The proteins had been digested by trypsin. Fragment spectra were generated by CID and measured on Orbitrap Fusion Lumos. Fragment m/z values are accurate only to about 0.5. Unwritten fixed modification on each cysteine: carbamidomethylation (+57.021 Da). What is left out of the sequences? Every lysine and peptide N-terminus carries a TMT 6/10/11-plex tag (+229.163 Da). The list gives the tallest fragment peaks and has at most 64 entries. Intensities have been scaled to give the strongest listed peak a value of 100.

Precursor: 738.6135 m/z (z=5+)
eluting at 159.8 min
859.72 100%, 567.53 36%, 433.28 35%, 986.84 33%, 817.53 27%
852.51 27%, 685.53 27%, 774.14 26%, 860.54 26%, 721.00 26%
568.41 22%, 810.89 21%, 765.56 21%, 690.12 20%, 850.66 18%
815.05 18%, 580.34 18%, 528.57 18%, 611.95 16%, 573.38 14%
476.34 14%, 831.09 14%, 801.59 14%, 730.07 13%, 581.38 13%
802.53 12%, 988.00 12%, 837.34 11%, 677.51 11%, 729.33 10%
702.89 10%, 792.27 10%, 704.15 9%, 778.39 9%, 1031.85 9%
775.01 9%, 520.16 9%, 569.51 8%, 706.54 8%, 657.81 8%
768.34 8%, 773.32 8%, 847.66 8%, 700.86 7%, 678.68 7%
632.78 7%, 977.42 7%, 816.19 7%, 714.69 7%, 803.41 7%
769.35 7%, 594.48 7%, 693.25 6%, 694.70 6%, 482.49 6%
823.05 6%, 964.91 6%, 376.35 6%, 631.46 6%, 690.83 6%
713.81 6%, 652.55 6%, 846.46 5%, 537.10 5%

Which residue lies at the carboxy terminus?
Lysine (K)

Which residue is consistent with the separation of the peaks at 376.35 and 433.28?
The spacing of 56.93 matches glycine (G), whose residue mass is 57.02.

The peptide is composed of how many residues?
Peptide length = 30 residues.

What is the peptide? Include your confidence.
KVDSSVLGSLSSVPLTGFSFSPGNSSLFGK
Probability: 0.99

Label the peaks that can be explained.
[(859.72, "b13 2+"), (433.28, "y2"), (986.84, "y17 2+"), (685.53, "y11 2+"), (580.34, "y3"), (611.95, "y10 2+"), (831.09, "y14 2+"), (801.59, "b3"), (594.48, "b7 2+"), (376.35, "y1")]

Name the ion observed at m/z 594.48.
For m/z 594.48, the assignment is b7 2+: the first 7 residues (KVDSSVL), charge 2+.

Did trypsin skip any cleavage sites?
Yes, 1: after K1.

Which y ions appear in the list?
y1, y2, y3, y10, y11, y14 and y17.